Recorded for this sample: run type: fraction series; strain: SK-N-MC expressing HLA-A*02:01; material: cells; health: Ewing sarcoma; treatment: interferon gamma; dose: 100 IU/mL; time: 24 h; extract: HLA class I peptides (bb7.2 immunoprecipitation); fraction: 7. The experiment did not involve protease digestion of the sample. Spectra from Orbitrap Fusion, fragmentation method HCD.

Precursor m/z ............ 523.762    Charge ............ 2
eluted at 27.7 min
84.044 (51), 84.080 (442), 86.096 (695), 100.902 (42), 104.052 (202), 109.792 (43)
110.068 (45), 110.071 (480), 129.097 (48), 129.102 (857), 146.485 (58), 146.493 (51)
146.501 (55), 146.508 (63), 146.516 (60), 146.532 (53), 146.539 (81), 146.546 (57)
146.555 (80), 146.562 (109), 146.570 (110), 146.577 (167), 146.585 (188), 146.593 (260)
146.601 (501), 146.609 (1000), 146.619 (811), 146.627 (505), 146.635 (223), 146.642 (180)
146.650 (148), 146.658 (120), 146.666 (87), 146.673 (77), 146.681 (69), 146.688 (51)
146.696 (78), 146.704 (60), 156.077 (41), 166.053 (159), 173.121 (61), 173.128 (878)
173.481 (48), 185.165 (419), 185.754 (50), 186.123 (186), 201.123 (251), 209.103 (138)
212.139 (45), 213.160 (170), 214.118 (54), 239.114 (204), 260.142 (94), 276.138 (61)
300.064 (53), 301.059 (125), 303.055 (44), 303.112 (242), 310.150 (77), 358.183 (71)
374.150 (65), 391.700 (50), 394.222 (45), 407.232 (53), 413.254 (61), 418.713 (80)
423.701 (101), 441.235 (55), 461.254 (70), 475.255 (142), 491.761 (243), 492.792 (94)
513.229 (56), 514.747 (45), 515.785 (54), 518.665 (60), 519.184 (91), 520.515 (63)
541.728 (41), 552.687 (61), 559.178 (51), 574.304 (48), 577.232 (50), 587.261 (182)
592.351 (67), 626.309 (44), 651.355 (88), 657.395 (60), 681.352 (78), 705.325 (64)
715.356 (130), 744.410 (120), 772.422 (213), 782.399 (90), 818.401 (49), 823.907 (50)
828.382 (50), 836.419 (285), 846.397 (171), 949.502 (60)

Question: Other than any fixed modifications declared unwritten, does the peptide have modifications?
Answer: Yes. Present: oxidation on M9.

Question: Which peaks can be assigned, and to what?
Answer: 166.053 (y1); 303.112 (y2); 374.150 (y3); 587.261 (y5); 715.356 (y6); 358.183 (y6(2+)); 846.397 (y7); 423.701 (y7(2+)); 201.123 (b2); 574.304 (b5); 744.410 (b7); 441.235 (b8(2+)); 239.114 (y2-CH4SO); 310.150 (y3-CH4SO); 651.355 (y6-CH4SO); 782.399 (y7-CH4SO); 391.700 (y7-CH4SO(2+)); 173.128 (a2); 491.761 (parent-CH4SO(2+)); 413.254 (internal KNVA); 84.080 (imm K-NH3); 86.096 (imm L/I); 104.052 (imm M); 110.071 (imm H)

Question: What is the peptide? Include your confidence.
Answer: SLMKNVAHM[Oxidation] [very high]